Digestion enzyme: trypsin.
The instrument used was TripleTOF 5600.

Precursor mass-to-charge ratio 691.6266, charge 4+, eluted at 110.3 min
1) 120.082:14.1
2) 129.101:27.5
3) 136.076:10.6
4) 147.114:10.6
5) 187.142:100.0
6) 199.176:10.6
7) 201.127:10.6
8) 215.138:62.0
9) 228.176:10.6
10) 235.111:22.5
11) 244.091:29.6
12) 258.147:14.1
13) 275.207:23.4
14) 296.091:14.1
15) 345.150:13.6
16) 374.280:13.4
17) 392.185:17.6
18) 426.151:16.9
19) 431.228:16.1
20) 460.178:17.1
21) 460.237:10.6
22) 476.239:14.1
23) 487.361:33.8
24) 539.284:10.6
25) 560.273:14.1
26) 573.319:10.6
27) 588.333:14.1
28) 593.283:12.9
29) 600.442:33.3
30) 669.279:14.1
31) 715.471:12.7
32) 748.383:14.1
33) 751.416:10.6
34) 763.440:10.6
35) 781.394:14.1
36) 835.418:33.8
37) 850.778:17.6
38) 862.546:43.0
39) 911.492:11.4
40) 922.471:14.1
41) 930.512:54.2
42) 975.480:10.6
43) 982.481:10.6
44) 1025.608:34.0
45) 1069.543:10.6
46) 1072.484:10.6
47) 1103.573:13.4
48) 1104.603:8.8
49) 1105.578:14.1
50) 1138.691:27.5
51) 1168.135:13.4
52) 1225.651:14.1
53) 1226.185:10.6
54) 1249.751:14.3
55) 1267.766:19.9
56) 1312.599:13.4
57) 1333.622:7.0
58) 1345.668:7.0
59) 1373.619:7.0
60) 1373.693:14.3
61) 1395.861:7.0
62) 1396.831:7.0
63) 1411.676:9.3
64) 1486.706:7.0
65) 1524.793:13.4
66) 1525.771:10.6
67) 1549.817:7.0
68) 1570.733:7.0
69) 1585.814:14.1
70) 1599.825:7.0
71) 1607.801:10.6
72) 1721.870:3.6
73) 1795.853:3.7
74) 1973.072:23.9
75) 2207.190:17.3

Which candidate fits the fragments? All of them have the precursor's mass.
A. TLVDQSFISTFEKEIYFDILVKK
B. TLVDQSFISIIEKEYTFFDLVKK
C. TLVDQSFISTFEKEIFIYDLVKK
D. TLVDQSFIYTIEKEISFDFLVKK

Answer: A (TLVDQSFISTFEKEIYFDILVKK).

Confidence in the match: confident, 99%
Ion assignments: F immonium (120.082), y_1-H2O (129.101), Y immonium (136.076), y_1 (147.114), a_2 (187.142), b_2 (215.138), int DQ (244.091), int EK (258.147), y_2 (275.207), y_3 (374.280), y_4 (487.361), b_5-H2O (539.284), y_5 (600.442), y_6 (715.471), y_7 (862.546), y_15 2+ (930.512), y_8 (1025.608), y_9 (1138.691), y_19 2+ (1168.135), y_20 2+ (1225.651), b_14-H2O (1607.801), b_15-NH3 (1721.870), y_16 (1973.072), y_18 (2207.190)